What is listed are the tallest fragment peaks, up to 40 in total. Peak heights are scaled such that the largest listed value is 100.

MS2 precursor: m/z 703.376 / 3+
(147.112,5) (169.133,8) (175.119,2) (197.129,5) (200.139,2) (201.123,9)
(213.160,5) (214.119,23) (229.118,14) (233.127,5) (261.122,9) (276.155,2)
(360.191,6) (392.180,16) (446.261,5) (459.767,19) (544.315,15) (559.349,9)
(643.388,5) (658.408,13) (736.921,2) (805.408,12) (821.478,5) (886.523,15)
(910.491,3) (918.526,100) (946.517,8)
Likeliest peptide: IDYLGGVMNNLPYVLAVEK
Est. probability: 0.99
Modified residues: none; Calculated mass: 2107.1024 Da; Explained intensity: 81%; Backbone bonds with an ion: 9 of 18; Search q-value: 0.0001; From protein: NADH-quinone oxidoreductase subunit C/D (nuoC, Q88FH5); Protein positions: 269-287; Measured neutral mass: 2107.106 Da
Explained peaks:
mz,ion
147.112,y1
201.123,a2
213.160,internal VL
214.119,internal GGV
229.118,b2
233.127,internal PY-CO
261.122,internal PY
276.155,y2
360.191,internal PYV
392.180,b3
446.261,y4
459.767,y8++
544.315,internal PYVLA
559.349,y5
658.408,y6
821.478,y7
918.526,y8

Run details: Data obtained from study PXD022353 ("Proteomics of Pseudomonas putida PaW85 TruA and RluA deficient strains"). Sample organism: Pseudomonas putida KT2440. Conditions of this sample: strain: PaW85 (KT2440 isogenic); material: whole cells; genotype: rluA deletion; medium: M9 glucose + casamino acids; time: mid-log phase. Enzyme used for proteolysis: trypsin. The instrument used was LTQ Orbitrap XL.